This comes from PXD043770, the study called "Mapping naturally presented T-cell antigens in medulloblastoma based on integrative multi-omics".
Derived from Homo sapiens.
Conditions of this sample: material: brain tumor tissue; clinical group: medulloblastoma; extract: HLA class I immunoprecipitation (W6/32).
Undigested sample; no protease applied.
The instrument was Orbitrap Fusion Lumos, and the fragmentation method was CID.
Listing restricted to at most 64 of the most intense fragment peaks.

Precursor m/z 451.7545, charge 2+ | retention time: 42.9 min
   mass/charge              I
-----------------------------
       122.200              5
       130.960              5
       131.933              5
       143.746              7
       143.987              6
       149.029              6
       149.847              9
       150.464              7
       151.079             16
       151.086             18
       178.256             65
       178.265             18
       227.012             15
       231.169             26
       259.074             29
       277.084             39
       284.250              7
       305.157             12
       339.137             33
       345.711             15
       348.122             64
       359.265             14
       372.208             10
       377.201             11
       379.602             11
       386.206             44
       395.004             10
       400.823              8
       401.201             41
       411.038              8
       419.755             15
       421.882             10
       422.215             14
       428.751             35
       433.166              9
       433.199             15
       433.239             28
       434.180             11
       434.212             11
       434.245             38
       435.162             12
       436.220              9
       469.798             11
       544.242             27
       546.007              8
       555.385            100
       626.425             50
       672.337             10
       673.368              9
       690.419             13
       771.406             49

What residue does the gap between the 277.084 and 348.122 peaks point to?
The residue mass of alanine (A) is 71.037, which matches the gap of 71.038.

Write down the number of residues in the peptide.
8 residues.

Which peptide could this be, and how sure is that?
1) M[Oxidation]EAPVKVI, firm, 99%

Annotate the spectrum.
y2: 231.169
y3: 359.265
y5: 555.385
y6: 626.425
b2: 277.084
b3: 348.122
b5: 544.242
b6: 672.337
b7: 771.406
b7^2+: 386.206
b2-18: 259.074
b7-18^2+: 377.201
precursor-64^2+: 419.755

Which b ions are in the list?
b2, b3, b5, b6 and b7.

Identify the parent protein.
Mitogen-activated protein kinase kinase kinase 20 (MAP3K20, Q9NYL2), residues 123 to 130.

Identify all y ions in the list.
y2, y3, y5 and y6.